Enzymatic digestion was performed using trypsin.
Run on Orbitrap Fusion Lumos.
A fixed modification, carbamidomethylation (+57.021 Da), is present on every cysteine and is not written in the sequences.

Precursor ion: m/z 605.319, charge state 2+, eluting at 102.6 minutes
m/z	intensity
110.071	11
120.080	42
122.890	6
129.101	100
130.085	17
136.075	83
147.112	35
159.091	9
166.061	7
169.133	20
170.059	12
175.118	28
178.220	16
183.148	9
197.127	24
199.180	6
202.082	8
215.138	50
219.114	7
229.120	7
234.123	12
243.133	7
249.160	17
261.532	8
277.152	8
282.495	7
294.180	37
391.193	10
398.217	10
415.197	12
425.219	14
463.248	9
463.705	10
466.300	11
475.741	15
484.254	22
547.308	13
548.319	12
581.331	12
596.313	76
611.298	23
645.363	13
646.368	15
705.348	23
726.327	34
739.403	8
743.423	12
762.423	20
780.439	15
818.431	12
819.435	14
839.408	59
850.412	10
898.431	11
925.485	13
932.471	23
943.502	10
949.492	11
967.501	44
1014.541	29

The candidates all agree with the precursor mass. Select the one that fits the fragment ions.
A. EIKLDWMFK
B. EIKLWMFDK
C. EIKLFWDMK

A. Matches among the b and y ions: 9 for A, 6 for B and 7 for C.

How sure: confident
Peak annotations: 129.10 is y1-H2O, 596.31 is prec-H2O^2, 839.41 is y6, 215.14 is a2, 967.50 is y7, 120.08 is imm. F, 294.18 is y2, 147.11 is y1, 726.33 is y5, 611.30 is y4, 484.25 is y7^2, 130.09 is y1-NH3, 475.74 is y7-NH3^2, 425.22 is y3, 581.33 is b5-H2O, 415.20 is LDW internal, 949.49 is y7-H2O, 466.30 is b4-H2O, 159.09 is imm. W, 277.15 is y2-NH3, 243.13 is b2